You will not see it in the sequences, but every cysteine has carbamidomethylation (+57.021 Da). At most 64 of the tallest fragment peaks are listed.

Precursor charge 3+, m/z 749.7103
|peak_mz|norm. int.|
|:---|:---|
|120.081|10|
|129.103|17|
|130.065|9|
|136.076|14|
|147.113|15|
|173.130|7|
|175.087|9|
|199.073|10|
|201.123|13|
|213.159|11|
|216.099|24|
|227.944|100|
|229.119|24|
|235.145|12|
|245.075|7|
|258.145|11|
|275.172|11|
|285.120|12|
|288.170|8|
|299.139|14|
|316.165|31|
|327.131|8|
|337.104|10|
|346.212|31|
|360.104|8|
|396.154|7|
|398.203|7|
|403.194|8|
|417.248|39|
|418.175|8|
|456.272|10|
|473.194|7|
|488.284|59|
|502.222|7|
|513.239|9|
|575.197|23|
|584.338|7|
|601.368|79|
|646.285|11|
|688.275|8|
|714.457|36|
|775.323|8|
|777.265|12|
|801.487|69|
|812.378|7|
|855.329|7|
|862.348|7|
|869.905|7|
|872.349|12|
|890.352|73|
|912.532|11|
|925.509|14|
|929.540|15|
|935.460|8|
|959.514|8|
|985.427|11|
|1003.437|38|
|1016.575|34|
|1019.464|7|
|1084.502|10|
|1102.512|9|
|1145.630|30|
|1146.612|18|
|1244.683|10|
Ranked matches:
1) IW[Oxidation]SQDEDIVESQSILAAAQK	75%
2) other	25%
Peak identities:
129.103: y1-H2O
147.113: y1
173.130: internal SI-CO
201.123: internal SI
213.159: internal IV
216.099: internal SQ
229.119: internal DI
245.075: internal DE
258.145: y2-NH3
275.172: y2
288.170: a2
316.165: b2
346.212: y3
360.104: internal DED
403.194: b3
417.248: y4
418.175: internal W[Oxidation]SQ
456.272: y9-H2O++
488.284: y5
513.239: b4-H2O
584.338: y6-NH3
601.368: y6
646.285: b5
714.457: y7
775.323: b6
801.487: y8
872.349: b7-H2O
890.352: b7
912.532: y9-NH3
929.540: y9
985.427: b8-H2O
1003.437: b8
1016.575: y10
1084.502: b9-H2O
1102.512: b9
1145.630: y11
1244.683: y12

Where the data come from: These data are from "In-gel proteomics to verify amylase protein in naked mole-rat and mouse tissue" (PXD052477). Species in the dataset: Mus musculus and Heterocephalus glaber. The sample: extract: in-gel tryptic digest. The sample was digested using trypsin. MS instrument: Orbitrap Exploris 480 | fragmentation: HCD.